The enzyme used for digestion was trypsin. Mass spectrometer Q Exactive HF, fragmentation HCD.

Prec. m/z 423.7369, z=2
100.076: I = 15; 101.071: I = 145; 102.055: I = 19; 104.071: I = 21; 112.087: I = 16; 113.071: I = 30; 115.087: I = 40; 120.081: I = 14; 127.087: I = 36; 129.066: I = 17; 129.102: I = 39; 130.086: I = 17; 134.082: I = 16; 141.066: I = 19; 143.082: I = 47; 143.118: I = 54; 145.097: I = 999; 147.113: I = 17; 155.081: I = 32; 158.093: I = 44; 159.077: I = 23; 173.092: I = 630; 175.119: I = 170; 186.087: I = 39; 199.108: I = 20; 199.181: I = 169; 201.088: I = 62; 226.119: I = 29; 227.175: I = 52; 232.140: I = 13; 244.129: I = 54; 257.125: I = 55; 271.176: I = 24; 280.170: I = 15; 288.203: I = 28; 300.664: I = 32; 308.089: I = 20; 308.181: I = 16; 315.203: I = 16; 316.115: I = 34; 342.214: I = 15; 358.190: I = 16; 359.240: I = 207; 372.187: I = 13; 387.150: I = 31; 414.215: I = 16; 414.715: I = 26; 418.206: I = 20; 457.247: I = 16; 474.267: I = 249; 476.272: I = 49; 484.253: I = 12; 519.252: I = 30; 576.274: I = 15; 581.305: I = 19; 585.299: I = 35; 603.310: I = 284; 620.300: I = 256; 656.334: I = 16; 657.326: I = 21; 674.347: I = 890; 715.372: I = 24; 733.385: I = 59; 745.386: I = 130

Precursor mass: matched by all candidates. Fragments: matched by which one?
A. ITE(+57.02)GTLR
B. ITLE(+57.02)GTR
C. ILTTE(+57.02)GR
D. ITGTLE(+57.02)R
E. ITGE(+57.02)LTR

Chosen: C (ILTTE(+57.02)GR). Looking at matched b and y ions, we get 3 for A, 3 for B, 7 for C, 3 for D and 2 for E.

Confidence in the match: highly likely
Matched peaks:
y5+	620.300
y1+	175.119
a2+	199.181
y6+	733.385
b2+	227.175
y1-NH3+	158.093
y4+	519.252
y6-H2O+	715.372
y3+	418.206
imm R-NH3	112.087
y6-H2O++	358.190
y2+	232.140